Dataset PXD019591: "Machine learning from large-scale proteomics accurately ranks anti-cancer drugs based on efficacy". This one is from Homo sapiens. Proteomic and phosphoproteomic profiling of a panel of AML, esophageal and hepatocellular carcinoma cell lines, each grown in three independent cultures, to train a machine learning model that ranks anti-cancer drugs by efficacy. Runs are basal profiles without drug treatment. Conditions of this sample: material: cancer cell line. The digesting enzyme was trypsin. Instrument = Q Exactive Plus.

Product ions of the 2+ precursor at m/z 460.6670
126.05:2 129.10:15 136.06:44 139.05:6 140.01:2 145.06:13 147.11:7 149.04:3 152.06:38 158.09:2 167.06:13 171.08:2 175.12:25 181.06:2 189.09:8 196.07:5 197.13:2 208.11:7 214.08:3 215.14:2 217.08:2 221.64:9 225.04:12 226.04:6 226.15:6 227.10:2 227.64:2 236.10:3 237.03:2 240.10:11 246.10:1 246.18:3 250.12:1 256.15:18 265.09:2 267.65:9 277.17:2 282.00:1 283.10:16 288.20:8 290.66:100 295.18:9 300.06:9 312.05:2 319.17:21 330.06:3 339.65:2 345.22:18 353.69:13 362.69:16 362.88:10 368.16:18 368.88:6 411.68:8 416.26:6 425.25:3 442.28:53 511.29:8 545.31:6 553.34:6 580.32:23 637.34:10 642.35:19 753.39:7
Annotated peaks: b2 at 145.06 | y1-NH3 at 158.09 | y1 at 175.12 | b3-H3PO4 at 214.08 | y4++ at 221.64 | y5-H3PO4++ at 256.15 | y2 at 288.20 | y6-H3PO4++ at 339.65 | y3 at 345.22 | y7-H3PO4++ at 368.16 | parent-H3PO4++ at 411.68 | y4-NH3 at 425.25 | y4 at 442.28 | y5-H3PO4 at 511.29
Call: SGS(ph)S(ph)PGLR
P(correct): 98%
Modifications: phosphorylation on S3 and phosphorylation on S4; Formula: C30H55N11O18P2; Theoretical neutral mass: 919.3202 Da; Precursor mass error: -0.8 ppm; Matched intensity: 27%; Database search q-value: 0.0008; Protein: Serine/arginine repetitive matrix protein 2 (SRRM2, Q9UQ35); Taxon: Homo sapiens; Observed mass: 919.319 Da; Residues whose order the peaks leave open: S1-G2